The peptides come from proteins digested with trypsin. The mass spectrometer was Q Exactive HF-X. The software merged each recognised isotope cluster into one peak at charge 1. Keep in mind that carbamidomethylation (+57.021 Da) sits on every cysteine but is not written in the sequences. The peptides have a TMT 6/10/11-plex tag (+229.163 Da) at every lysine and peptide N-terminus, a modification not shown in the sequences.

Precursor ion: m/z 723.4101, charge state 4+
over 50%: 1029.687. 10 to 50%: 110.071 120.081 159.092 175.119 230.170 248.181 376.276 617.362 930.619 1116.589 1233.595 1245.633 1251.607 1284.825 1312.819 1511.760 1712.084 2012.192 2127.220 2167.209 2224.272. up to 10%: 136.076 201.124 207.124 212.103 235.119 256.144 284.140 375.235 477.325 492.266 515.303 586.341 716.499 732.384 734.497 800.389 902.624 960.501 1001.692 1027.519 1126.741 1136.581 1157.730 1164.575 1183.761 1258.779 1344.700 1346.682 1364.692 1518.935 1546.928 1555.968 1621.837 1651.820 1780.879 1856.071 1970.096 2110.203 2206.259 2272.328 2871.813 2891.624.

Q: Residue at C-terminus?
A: Arginine (R).

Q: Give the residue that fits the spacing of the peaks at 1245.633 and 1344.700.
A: The gap equals 99.067 and corresponds to valine (V), which has a residue mass of 99.068.

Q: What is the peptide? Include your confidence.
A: FKPVVPWPHVEGVEVDLESIR
Assignment confidence: firm

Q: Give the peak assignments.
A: 1029.687 b5, 1312.819 b7, 230.170 cleaved tag, 110.071 imm H, 1284.825 a7, 930.619 b4, 1245.633 y11, 175.119 y1, 120.081 imm F, 617.362 y5, 1116.589 y10, 159.092 imm W, 1344.700 y12, 1126.741 b6, 235.119 int. PH, 207.124 int. PH-CO, 1001.692 a5, 1546.928 b9, 734.497 b2, 902.624 a4, 284.140 int. PW, 960.501 y8, 732.384 y6, 1518.935 a9, 375.235 y3, 201.124 int. SI, 256.144 int. PW-CO